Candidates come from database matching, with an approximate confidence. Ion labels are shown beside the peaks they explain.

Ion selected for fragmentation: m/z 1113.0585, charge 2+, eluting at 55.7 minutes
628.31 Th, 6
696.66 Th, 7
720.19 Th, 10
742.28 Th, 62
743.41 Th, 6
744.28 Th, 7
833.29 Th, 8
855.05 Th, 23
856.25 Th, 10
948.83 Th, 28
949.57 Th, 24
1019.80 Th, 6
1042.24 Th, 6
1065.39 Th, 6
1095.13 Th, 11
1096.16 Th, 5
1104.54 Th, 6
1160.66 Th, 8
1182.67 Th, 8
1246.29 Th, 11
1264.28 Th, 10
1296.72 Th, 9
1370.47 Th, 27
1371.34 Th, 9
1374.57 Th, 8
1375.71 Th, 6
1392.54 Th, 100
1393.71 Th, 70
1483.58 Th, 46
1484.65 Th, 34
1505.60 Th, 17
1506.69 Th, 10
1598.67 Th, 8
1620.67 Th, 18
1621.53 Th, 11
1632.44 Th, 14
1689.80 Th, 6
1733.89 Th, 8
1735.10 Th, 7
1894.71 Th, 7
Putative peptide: unidentified
Observed mass: 2224.102 Da

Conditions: The sample analysed here came from Trichococcus patagoniensis. Experimental condition: strain: DSM 18806T; material: cells; treatment: growth at 0 °C; extract: French press lysate, in-gel tryptic digest; fraction: gel slice c. enzyme=trypsin. Spectra from LTQ Orbitrap, fragmentation method CID. MS2 resolution: low (0.5 m/z tolerance).